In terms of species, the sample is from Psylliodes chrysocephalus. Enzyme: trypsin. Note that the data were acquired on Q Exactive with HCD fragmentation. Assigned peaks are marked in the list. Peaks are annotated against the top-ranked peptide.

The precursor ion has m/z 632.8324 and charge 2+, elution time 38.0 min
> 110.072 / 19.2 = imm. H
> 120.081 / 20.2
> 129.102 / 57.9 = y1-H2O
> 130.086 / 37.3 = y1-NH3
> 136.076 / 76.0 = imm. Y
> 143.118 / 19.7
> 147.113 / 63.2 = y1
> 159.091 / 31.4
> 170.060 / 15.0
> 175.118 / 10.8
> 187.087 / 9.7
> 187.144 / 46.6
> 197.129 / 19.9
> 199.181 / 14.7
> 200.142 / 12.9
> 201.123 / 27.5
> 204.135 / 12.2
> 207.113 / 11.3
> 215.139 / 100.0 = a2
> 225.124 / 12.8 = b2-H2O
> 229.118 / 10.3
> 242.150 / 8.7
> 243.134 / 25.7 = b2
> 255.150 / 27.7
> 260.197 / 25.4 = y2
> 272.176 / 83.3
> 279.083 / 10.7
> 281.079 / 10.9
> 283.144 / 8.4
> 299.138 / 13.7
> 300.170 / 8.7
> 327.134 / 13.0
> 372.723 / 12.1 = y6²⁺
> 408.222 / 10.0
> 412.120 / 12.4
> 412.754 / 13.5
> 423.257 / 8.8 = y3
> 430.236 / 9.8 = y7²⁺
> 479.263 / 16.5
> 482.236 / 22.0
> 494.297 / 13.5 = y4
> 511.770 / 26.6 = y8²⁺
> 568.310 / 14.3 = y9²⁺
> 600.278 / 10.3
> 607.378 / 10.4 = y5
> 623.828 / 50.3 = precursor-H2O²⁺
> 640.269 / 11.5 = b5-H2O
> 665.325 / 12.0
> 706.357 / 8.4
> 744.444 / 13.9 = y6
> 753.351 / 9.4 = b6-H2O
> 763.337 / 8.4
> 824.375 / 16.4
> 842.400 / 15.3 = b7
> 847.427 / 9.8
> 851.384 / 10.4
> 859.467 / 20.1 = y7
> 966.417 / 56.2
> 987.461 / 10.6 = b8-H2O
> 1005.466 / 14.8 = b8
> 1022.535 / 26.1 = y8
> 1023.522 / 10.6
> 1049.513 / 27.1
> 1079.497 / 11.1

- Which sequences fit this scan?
  ELYDHLAYLK
Posterior probability: 99%
Probable second peptide in the scan: WIDADADANFK, charge 2, m/z 633.29; its peaks: b2 at 300.170, y3 at 408.222, y4 at 479.263, y6 at 665.325, y8 at 851.384, y9 at 966.417, y10 at 1079.497